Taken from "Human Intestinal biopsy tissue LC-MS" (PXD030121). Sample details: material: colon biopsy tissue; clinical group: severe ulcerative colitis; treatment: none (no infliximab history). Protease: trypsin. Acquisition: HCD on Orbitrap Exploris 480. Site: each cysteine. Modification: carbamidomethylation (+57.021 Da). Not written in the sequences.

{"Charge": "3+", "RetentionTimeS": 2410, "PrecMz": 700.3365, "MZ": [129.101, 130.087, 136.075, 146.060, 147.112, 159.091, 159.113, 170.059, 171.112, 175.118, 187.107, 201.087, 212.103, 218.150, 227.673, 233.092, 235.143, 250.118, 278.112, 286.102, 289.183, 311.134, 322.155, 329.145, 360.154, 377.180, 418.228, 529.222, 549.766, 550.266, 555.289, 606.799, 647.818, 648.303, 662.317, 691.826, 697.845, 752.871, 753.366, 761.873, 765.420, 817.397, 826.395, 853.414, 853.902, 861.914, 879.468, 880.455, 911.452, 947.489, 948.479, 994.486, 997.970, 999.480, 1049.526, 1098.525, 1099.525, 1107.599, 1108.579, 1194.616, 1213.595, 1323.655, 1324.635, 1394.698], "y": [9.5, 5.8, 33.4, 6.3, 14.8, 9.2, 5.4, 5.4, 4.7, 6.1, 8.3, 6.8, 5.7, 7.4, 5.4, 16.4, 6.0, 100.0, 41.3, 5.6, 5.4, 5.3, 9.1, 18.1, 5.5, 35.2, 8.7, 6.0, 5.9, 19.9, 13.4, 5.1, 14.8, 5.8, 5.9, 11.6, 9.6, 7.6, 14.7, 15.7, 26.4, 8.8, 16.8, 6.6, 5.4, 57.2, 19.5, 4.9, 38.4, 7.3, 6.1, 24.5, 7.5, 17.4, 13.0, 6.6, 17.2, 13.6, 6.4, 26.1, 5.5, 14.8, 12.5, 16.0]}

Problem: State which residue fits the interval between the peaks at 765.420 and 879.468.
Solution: The spacing comes out at 114.048. That corresponds to asparagine (N), residue mass 114.043.

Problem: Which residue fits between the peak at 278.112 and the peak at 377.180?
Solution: The gap comes to 99.068. The residue that fits is valine (V), residue mass 99.068.

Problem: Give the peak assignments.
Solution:
- y1 +K, 147.112
- y2 +A, 218.150
- y3 +A, 289.183
- y4 +E, 418.228
- y5 +H, 555.289
- y7 +PL, 765.420
- y8 +N, 879.468
- y9 +D, 994.486
- y11 +SI, 1194.616
- y12 +E, 1323.655
- y13 +A, 1394.698
- y13²⁺, 697.845
- y14²⁺ +Q, 761.873
- y15²⁺ +E, 826.395
- y16²⁺ +A, 861.914
- y17²⁺ +V, 911.452
- b2 +NY, 278.112
- b3 +V, 377.180
- y1-H2O, 129.101
- y1-NH3, 130.087
- y14-H2O²⁺, 752.871
- y14-NH3²⁺, 753.366
- y15-H2O²⁺, 817.397
- y16-NH3²⁺, 853.414
- b3-NH3, 360.154
- a2, 250.118
- VA internal, 171.112
- AE internal, 201.087
- NP internal, 212.103
- AEQ-H2O internal, 311.134
- AEQ internal, 329.145
- imm Y, 136.075

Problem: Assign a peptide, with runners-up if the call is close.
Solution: NYVAEQAESIDNPLHEAAK
Conf.: 0.99
Also possible: none in contention

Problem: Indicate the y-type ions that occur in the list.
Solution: y1, y2, y3, y4, y5, y7, y8, y9, y11, y12, y13, y14, y15, y16 and y17.

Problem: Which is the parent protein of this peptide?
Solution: Osteoclast-stimulating factor 1 (OSTF1, Q92882), residues 64 to 82.

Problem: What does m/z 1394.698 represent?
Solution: m/z 1394.698 corresponds to y13, i.e. the last 13 residues (AESIDNPLHEAAK), charge 1+.

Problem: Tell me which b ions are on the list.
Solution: b2 and b3.